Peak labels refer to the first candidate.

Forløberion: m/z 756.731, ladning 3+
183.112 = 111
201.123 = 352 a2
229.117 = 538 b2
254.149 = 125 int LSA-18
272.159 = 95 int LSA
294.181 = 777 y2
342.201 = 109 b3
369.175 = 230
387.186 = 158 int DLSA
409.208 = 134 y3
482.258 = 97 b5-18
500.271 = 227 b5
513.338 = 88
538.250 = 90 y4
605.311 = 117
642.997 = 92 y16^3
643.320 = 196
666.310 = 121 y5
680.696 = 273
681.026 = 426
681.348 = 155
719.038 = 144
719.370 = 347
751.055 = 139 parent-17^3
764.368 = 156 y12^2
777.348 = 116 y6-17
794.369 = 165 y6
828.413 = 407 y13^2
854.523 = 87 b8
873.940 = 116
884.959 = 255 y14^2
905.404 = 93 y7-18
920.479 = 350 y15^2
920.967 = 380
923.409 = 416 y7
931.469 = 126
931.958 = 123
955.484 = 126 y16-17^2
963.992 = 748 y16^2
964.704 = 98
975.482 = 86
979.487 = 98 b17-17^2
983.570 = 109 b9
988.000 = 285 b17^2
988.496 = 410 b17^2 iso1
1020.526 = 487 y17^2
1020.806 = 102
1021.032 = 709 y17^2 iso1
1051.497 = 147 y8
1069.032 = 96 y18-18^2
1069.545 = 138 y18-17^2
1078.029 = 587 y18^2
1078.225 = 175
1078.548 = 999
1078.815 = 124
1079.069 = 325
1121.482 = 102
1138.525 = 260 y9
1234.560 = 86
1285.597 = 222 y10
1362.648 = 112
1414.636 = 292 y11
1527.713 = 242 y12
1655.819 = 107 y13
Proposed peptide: IDLSAIKIEFSKEQQEDFK (confident)
PTMs: none | Theoretical neutral mass: 2267.1685 Da | Intensity explained: 67% | Bond coverage: 17 of 18 | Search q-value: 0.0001 | Protein match: Myosin light chain 1/3, skeletal muscle isoform (Myl1, P05977) | Position in protein: 32-50 | Neutral mass: 2267.171 Da

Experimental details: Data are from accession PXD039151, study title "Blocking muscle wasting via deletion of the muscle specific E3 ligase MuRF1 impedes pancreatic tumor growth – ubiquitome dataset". Organism: Mus musculus. Sample details: material: tibialis anterior muscle (pooled); extract: diGly (K-ε-GG) ubiquitin remnant peptide enrichment. Enzymatic digestion was performed using trypsin. Acquisition details: instrument Orbitrap Fusion Lumos, fragmentation HCD.